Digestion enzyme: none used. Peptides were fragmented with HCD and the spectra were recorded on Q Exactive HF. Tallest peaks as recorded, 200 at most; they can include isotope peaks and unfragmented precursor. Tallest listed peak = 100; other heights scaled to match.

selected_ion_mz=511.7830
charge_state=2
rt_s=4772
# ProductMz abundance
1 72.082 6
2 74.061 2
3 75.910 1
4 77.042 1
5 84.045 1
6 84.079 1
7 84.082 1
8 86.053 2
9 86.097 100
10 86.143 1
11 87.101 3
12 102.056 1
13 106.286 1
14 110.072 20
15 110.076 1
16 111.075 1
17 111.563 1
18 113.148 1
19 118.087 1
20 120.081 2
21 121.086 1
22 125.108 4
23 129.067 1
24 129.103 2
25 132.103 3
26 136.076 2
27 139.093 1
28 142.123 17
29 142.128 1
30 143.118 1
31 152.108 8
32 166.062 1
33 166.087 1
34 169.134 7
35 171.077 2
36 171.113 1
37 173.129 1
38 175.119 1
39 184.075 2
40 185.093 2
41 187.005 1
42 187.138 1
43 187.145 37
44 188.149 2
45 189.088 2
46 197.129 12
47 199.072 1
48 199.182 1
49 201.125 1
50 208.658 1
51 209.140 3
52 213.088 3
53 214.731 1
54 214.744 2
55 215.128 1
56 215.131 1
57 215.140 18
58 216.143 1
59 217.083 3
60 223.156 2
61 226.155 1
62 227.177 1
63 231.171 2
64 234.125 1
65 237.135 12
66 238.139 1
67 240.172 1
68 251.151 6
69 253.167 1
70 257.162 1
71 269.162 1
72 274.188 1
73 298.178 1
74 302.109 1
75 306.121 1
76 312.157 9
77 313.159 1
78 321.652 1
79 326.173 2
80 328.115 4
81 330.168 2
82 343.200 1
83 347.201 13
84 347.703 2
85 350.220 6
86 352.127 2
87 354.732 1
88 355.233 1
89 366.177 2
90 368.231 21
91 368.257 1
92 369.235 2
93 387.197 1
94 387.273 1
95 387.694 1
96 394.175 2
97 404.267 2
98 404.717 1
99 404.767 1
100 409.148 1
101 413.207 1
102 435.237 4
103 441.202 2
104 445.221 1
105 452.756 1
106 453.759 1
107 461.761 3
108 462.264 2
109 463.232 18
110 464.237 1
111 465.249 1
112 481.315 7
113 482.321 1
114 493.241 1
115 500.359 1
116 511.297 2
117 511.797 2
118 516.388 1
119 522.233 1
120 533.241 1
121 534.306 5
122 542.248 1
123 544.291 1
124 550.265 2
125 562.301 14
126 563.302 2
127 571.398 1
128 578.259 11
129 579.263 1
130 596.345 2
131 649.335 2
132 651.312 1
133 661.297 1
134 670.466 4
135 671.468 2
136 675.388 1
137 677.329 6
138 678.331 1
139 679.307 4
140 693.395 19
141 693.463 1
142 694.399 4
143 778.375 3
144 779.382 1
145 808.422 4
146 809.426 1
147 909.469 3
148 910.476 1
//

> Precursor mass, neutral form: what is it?
(m/z − 1.00728) × 2 = 1021.551 Da.

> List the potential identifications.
{"LTDPDIHVL": "secure"}

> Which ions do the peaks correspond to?
72.082 = imm V; 74.061 = imm T; 86.097 = imm L/I; 87.101 = imm L/I M+1; 110.072 = imm H; 111.075 = imm H M+1; 132.103 = y1; 185.093 = internal DP-CO; 187.145 = a2; 188.149 = a2 M+1; 189.088 = internal TD-CO; 197.129 = b2-H2O; 199.072 = internal TD-H2O; 209.140 = internal HV-CO; 213.088 = internal DP; 215.140 = b2; 216.143 = b2 M+1; 217.083 = internal TD; 223.156 = internal IH-CO; 231.171 = y2; 237.135 = internal HV; 238.139 = internal HV M+1; 251.151 = internal IH; 312.157 = b3-H2O; 313.159 = b3-H2O M+1; 326.173 = internal PDI; 328.115 = internal DPD; 330.168 = b3; 347.201 = y6++; 347.703 = y6++ M+1; 350.220 = y3-H2O; 366.177 = internal DIH; 368.231 = y3; 369.235 = y3 M+1; 404.717 = y7++; 441.202 = internal DPDI; 463.232 = internal PDIH; 464.237 = internal PDIH M+1; 465.249 = internal DIHV; 481.315 = y4; 482.321 = y4 M+1; 542.248 = b5; 562.301 = internal PDIHV; 563.302 = internal PDIHV M+1; 596.345 = y5; 675.388 = y6-H2O; 693.395 = y6; 694.399 = y6 M+1; 808.422 = y7; 809.426 = y7 M+1; 909.469 = y8; 910.476 = y8 M+1